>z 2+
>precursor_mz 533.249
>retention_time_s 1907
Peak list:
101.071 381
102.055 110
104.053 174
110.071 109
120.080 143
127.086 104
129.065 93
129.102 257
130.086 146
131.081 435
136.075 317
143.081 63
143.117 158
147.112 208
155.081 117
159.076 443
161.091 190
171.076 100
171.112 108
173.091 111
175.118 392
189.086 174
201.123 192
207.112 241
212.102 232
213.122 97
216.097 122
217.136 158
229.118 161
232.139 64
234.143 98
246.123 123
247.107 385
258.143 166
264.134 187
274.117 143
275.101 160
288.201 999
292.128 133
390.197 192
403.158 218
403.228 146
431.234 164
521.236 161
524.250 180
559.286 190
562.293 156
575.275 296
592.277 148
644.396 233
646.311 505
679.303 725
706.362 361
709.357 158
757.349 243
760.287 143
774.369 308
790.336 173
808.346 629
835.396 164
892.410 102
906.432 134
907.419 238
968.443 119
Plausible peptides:
1. SAVESAMNEK: 99%
Mods: none | Calculated mass: 1064.4808 Da | Intensity explained: 30% | Bonds covered: 8 of 9 | Protein match: DNA gyrase subunit B (gyrB, Q9KVX3) | Species: Vibrio cholerae | Order not shown by the fragments: S1-A2
Fragment annotation: y(6)+ (679.303), y(7)+ (808.346), b(2)+ (159.076), a(2)+ (131.081), y(1)-H2O+ (129.102), y(8)+ (907.419), y(1)+ (147.112), y(3)+ (390.197), immonium M (104.053), b(8)+ (790.336), b(3)+ (258.143), y(4)+ (521.236), y(5)+ (592.277), y(1)-NH3+ (130.086), immonium E (102.055)

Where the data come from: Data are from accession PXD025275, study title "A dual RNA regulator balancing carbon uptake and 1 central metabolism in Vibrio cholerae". The biological source of the sample is Vibrio cholerae O1 biovar El Tor str. N16961. Co-immunoprecipitation proteomics to identify proteins binding the small protein VcdP in Vibrio cholerae. Wild-type cells carrying an empty vector control or a SPA-tagged VcdP over-expression plasmid were pulled down with anti-FLAG antibody, in three replicates each. Sample conditions: material: cell lysate immunoprecipitate; genotype: wild type with empty vector control; treatment: anti-FLAG pull-down; medium: LB; time: mid-log phase. Protease for the digest: trypsin. For these measurements the instrument was Q Exactive Plus and fragmentation was done by HCD.